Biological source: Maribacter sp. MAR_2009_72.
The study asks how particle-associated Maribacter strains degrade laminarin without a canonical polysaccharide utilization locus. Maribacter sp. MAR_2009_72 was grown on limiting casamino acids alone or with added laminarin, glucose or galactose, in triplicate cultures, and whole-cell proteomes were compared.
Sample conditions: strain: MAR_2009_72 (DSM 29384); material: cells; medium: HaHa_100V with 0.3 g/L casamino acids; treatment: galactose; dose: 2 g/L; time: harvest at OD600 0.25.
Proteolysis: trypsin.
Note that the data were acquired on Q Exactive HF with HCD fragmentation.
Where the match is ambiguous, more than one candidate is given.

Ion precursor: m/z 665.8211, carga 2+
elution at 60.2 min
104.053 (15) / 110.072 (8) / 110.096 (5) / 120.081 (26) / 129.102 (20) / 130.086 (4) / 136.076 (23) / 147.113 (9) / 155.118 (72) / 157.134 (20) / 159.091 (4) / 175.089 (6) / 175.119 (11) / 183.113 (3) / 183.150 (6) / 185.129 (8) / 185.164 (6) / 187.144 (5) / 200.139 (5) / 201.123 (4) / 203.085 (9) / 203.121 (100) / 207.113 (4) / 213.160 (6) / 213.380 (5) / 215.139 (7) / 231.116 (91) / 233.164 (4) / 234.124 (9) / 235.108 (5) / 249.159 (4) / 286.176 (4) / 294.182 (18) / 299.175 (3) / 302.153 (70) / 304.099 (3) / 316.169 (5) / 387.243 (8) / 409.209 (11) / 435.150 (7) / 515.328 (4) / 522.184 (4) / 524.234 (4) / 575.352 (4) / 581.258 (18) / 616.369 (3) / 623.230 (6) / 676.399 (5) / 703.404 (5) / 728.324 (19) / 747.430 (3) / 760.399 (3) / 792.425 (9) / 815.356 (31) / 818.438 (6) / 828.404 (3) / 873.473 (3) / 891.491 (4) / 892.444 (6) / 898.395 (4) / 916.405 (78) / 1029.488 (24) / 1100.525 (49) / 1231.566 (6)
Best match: VMAITSFGDDFK (confidence 0.99)
Mods: none | Elemental formula: C60H91N13O19S | Calculated monoisotopic mass: 1329.6275 Da | Share of listed intensity explained: 72% | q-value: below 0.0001 | Precursor neutral mass: 1329.628 Da | Order not shown by the fragments: none
Fragment assignments: 104.05: Imm-M, 120.08: Imm-F, 129.10: y1-H2O, 130.09: y1-NH3, 147.11: y1, 157.13: internal AI-CO, 175.09: internal MA-CO, 185.13: internal AI, 187.14: internal IT-CO, 203.09: internal MA, 203.12: a2, 207.11: internal SF-CO, 215.14: internal IT, 231.12: b2, 235.11: internal SF, 286.18: internal AIT, 294.18: y2, 302.15: b3, 316.17: internal MAI, 409.21: y3, 435.15: internal FGDD, 524.23: y4, 581.26: y5, 728.32: y6, 815.36: y7, 898.40: y8-H2O, 916.41: y8, 1029.49: y9, 1100.53: y10, 1231.57: y11